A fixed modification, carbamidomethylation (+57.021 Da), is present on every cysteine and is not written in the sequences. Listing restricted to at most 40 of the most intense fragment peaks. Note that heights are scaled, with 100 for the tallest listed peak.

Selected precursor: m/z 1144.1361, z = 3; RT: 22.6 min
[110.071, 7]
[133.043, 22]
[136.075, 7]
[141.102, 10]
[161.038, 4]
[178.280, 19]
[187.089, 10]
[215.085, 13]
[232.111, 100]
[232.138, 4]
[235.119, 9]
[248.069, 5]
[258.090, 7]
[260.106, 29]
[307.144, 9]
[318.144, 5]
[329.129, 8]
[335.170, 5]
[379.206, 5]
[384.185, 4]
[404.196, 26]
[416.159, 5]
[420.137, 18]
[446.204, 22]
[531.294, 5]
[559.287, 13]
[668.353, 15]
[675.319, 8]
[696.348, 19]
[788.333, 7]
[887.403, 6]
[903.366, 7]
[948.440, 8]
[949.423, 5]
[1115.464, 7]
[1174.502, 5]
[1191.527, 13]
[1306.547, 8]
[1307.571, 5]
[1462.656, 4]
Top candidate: CVCSPGYQLHPSQAYCTDDNECLRDPCK 90%
Mods: only the fixed ones
Error: -2.2 ppm
Matched intensity: 72%
Protein match: Latent-transforming growth factor beta-binding protein 2 (LTBP2, Q14767)
Location: 870-897
Protein's organism: Homo sapiens
Measured neutral mass: 3429.386 Da
Stretches of unproven order: C1-V2, S4-D18, N20-E21, C22-L23, R24-D25, C27-K28
Peak annotations:
ion	m/z
immonium H	110.07
a1	133.04
immonium Y	136.08
a2	232.11
int. HP	235.12
int. CS	248.07
int. PC	258.09
b2	260.11
y2	307.14
int. PGY	318.14
int. QLH	379.21
int. PSQA	384.19
y3	404.20
b3	420.14
int. PGYQ	446.20
int. PGYQL	559.29
y5	675.32
int. PGYQLH	696.35
y7	948.44
y9-NH3	1174.50
y9	1191.53
y10	1306.55

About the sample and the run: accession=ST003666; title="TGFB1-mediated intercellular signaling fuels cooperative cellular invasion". Sample source (organism): Homo sapiens. The protease here was trypsin. The mass spectrometer used was Thermo Orbitrap Fusion Lumos Tribrid, with HCD as the fragmentation method.